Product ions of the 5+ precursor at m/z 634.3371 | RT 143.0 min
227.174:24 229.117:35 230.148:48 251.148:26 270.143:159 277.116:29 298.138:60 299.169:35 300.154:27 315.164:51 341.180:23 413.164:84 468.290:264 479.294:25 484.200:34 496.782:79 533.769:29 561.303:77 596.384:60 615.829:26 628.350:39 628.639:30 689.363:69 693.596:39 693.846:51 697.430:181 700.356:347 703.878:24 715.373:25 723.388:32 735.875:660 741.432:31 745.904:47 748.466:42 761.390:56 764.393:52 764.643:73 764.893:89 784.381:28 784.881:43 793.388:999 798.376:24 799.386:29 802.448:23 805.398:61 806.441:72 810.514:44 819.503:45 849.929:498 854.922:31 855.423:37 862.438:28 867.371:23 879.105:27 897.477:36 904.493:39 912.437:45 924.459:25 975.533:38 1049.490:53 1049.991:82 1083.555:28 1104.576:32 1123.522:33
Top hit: IGILHENFTTVRPEDPFEDFITKPPVR
Confidence: 90%
Modifications: none; Elemental formula: C146H223N37O42; Precursor mass error: +1.3 ppm; Intensity explained: 11%; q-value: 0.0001; Protein's organism: Sparus aurata; Precursor neutral mass: 3166.649 Da
Marked peaks: 468.290 is y_4; 596.384 is y_5; 697.430 is y_6; 810.514 is y_7; 479.294 is y_8++; 723.388 is y_12++; 924.459 is y_23+++

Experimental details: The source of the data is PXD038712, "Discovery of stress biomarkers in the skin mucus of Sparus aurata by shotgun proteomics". Source organism: Sparus aurata. Sample details: material: skin mucus; treatment: hypoxia. Digestion of the proteins employed trypsin. The instrument in this experiment was Q Exactive.